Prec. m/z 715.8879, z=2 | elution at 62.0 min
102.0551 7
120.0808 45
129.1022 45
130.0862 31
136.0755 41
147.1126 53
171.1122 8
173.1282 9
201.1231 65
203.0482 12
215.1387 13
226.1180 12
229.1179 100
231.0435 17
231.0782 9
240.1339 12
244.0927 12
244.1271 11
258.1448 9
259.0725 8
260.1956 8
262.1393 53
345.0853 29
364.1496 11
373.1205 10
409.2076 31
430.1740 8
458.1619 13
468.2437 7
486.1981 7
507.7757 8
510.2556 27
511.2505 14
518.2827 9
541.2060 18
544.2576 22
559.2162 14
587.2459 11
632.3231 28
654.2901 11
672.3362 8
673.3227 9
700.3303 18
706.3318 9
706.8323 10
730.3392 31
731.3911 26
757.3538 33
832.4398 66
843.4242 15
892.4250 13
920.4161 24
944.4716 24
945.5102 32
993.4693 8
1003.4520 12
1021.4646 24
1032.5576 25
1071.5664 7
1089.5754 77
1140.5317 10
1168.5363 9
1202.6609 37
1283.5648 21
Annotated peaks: 229.1179 b2 | 1089.5754 y10 | 832.4398 y7 | 201.1231 a2 | 147.1126 y1 | 129.1022 y1-H2O | 1202.6609 y11 | 130.0862 y1-NH3 | 632.3231 y5 | 731.3911 y6 | 1032.5576 y9 | 215.1387 IT internal | 240.1339 IGS-H2O internal | 244.0927 NE internal | 518.2827 y4 | 258.1448 IGS internal | 171.1122 IG internal | 260.1956 y2 | 507.7757 y9-H2O++ | 102.0551 immonium E | 1071.5664 y10-H2O | 468.2437 b5-H2O
Rank 1: VEIGSITVNEELK (confidence 99%)
PTMs: none | Elemental formula: C62H107N15O23 | Calculated monoisotopic mass: 1429.7664 Da | Precursor mass error: -3.6 ppm | Intensity explained: 46% | Cleavages seen: 9 of 12 | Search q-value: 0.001 | Protein: Putative lipoprotein (PBR_1964, D8DWD4) | Precursor neutral mass: 1429.761 Da

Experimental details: This one is from Segatella baroniae B14. Sample details: strain: B14; material: cells; medium: M2-B. Protease used: trypsin. Measured on Q Exactive HF (HCD).